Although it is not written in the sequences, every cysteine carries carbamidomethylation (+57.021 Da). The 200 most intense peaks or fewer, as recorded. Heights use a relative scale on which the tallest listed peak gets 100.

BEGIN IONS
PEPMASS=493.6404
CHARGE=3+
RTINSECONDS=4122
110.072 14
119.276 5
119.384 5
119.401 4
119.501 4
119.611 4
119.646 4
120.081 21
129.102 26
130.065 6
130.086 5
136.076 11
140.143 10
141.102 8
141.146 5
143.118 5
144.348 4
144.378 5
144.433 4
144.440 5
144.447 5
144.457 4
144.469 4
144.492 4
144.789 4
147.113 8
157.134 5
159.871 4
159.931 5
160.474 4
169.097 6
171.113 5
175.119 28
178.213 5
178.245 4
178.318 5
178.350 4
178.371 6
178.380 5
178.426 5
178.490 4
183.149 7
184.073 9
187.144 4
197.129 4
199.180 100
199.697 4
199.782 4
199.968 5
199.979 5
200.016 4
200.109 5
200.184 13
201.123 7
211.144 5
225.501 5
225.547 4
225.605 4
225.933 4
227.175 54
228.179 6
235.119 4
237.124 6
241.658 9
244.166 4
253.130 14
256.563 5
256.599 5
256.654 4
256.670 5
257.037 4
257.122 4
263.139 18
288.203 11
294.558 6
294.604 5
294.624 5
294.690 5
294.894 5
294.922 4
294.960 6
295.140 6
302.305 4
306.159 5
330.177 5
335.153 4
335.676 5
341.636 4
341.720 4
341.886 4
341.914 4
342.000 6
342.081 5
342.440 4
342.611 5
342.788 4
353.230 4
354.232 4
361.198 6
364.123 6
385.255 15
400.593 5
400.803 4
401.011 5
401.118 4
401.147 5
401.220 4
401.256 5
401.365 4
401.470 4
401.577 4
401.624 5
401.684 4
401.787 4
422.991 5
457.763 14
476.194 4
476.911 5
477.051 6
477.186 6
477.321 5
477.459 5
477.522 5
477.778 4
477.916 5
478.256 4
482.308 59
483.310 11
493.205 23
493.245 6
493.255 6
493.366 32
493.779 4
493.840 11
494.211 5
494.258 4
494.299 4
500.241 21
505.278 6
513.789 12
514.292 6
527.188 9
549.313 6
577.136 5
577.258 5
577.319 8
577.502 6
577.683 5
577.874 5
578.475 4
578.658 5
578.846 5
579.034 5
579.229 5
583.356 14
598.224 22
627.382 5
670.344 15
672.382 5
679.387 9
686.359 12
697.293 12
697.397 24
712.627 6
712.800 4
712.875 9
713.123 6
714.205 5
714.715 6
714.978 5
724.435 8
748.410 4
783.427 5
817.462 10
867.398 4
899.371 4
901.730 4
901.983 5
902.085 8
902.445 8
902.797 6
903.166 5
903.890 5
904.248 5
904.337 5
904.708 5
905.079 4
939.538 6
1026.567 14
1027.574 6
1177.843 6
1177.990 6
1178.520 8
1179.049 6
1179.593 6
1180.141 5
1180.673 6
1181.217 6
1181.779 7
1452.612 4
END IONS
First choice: LILLSK(+114.04)NTPPLR
Estimated confidence: near certain
Molecular formula: C67H119N19O18
Precursor error: +0.9 ppm
Matched intensity: 26%
Bonds covered: 9 of 11
Protein match: 60s ribosomal protein l30 (A0A0F7SJ26)
Order not shown by the fragments: none
Fragment assignments: y(1) = 175.119; a(2) = 199.180; b(2) = 227.175; b(2) isotope = 228.179; y(4)²⁺ = 241.658; y(2) = 288.203; y(3) = 385.255; y(4) = 482.308; y(4) isotope = 483.310; y(8)-NH3²⁺ = 505.278; y(8)²⁺ = 513.789; y(8)²⁺ isotope = 514.292; y(5) = 583.356; y(6)-H2O = 679.387; y(6) = 697.397; y(7) = 939.538; y(8) = 1026.567; y(8) isotope = 1027.574

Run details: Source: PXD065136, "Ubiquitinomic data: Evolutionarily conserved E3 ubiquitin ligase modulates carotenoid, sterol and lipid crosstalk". This sample is of Phaffia rhodozyma origin. The peptides result from digestion with trypsin. Spectra were acquired by HCD fragmentation; the instrument was Q Exactive HF-X.